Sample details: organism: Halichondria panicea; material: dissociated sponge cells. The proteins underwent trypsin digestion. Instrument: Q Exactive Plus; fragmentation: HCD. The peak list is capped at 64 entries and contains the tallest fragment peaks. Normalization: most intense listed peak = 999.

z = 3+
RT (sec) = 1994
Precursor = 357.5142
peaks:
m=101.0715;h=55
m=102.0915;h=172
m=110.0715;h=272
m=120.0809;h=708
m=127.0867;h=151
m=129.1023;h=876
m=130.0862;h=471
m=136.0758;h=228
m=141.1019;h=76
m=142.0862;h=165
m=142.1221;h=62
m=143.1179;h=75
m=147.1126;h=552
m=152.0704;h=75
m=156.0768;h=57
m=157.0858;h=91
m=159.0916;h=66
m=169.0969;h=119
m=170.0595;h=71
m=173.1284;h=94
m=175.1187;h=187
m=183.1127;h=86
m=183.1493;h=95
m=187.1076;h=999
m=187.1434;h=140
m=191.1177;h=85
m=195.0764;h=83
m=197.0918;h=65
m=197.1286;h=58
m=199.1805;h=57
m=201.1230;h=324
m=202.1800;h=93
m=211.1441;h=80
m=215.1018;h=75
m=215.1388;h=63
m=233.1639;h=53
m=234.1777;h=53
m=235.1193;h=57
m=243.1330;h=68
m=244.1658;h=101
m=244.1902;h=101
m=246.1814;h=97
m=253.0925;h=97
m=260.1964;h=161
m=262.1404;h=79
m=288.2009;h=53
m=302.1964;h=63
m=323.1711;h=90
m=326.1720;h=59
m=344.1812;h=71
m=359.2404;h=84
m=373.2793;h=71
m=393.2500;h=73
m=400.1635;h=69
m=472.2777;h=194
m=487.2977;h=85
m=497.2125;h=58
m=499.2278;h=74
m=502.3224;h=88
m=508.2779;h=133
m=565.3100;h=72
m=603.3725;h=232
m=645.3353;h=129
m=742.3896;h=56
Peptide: DVNPHDFVK
Probability correct: 0.99
Mods: none; Monoisotopic mass: 1069.5193 Da; Error: +1.4 ppm; Share of listed intensity explained: 51%; Bond coverage: 7 of 8; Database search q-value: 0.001; Neutral mass: 1069.521 Da; Order not fixed by the main ion series: D1-V2
Ions assigned: imm(H) 110.0715 | imm(F) 120.0809 | y1-H2O 129.1023 | y1-NH3 130.0862 | y1 147.1126 | a2 187.1076 | b2-H2O 197.0918 | y3²⁺ 197.1286 | b2 215.1018 | y2 246.1814 | y5²⁺ 323.1711 | y3 393.2500 | int. HDF 400.1635 | int. PHDF 497.2125 | int. HDFV 499.2278 | y4 508.2779 | y5 645.3353 | y6 742.3896